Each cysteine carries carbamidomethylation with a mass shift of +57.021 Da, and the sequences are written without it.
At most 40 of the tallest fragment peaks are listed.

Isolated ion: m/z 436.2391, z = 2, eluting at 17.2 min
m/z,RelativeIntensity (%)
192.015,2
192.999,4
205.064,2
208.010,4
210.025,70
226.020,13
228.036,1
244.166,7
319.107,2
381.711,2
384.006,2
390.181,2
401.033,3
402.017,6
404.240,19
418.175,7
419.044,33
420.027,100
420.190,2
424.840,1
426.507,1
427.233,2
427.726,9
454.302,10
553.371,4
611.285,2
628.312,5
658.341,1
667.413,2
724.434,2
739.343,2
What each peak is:
m/z 244.166: y(2)
m/z 454.302: y(4)
m/z 553.371: y(5)
m/z 667.413: y(6)
m/z 724.434: y(7)
m/z 205.064: b(2)
m/z 319.107: b(3)
m/z 418.175: b(4)
m/z 628.312: b(6)
m/z 611.285: b(6)-NH3
m/z 390.181: a(4)
m/z 404.240: parent-CH4SO(2+)
m/z 427.233: parent-H2O(2+)
m/z 427.726: parent-NH3(2+)
Proposed peptides:
- M[Oxidation]GNVPLPK | 0.99
Error: +0.4 ppm
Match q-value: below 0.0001
Precursor neutral mass: 870.464 Da
Stretches of unproven order: P5-L6, P7-K8

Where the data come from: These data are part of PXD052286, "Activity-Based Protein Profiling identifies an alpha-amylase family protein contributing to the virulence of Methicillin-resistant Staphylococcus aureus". The material is from Staphylococcus aureus. Sample details: strain: USA300 JE2; material: cells; medium: tryptic soy agar with 100 mM MgCl2; time: 24 h growth; extract: streptavidin enrichment of probe-labelled proteins. Proteins were proteolysed with trypsin. Instrument: LTQ Orbitrap (fragmentation by CID).